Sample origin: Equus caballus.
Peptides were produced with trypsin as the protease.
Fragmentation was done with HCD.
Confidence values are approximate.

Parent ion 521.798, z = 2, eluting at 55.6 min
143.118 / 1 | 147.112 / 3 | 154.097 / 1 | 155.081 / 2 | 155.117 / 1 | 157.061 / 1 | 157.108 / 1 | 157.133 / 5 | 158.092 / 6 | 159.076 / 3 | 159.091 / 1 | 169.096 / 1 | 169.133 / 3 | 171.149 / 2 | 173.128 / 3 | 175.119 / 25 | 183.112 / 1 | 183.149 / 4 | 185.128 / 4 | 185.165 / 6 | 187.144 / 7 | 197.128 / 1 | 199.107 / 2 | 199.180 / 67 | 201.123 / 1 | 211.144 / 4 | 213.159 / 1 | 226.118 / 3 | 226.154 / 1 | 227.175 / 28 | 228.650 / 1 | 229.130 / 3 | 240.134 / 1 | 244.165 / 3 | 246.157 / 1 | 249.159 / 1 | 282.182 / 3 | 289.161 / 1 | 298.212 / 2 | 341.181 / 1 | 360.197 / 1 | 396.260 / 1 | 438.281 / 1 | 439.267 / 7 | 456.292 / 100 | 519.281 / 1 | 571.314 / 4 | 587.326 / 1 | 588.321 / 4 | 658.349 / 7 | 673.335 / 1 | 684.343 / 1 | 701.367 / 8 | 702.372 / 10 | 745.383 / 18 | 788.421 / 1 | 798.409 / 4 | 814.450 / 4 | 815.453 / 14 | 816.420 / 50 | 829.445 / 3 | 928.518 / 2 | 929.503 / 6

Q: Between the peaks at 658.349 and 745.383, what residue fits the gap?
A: Peak-to-peak difference 87.034; matches serine (S), residue mass 87.032.

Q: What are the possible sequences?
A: LLASSDPLAR
Confidence: very high, 99%

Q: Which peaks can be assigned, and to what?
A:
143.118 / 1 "?" | 147.112 / 3 "?" | 154.097 / 1 "?" | 155.081 / 2 "?" | 155.117 / 1 "?" | 157.061 / 1 "?" | 157.108 / 1 "y1-H2O" | 157.133 / 5 "LA-CO internal" | 158.092 / 6 "y1-NH3" | 159.076 / 3 "AS internal" | 159.091 / 1 "?" | 169.096 / 1 "?" | 169.133 / 3 "?" | 171.149 / 2 "?" | 173.128 / 3 "?" | 175.119 / 25 "y1" | 183.112 / 1 "?" | 183.149 / 4 "PL-CO internal" | 185.128 / 4 "LA internal" | 185.165 / 6 "?" | 187.144 / 7 "?" | 197.128 / 1 "?" | 199.107 / 2 "?" | 199.180 / 67 "a2" | 201.123 / 1 "?" | 211.144 / 4 "PL internal" | 213.159 / 1 "?" | 226.118 / 3 "?" | 226.154 / 1 "?" | 227.175 / 28 "b2" | 228.650 / 1 "?" | 229.130 / 3 "y2-NH3" | 240.134 / 1 "?" | 244.165 / 3 "?" | 246.157 / 1 "y2" | 249.159 / 1 "?" | 282.182 / 3 "PLA internal" | 289.161 / 1 "?" | 298.212 / 2 "b3" | 341.181 / 1 "?" | 360.197 / 1 "?" | 396.260 / 1 "?" | 438.281 / 1 "y4-H2O" | 439.267 / 7 "y4-NH3" | 456.292 / 100 "y4" | 519.281 / 1 "?" | 571.314 / 4 "y5" | 587.326 / 1 "?" | 588.321 / 4 "?" | 658.349 / 7 "y6" | 673.335 / 1 "?" | 684.343 / 1 "?" | 701.367 / 8 "?" | 702.372 / 10 "?" | 745.383 / 18 "y7" | 788.421 / 1 "?" | 798.409 / 4 "y8-H2O" | 814.450 / 4 "?" | 815.453 / 14 "?" | 816.420 / 50 "y8" | 829.445 / 3 "?" | 928.518 / 2 "?" | 929.503 / 6 "y9"

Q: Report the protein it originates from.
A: Mannose-6-phosphate isomerase (MPI, A0A9L0S621), residues 74 to 83.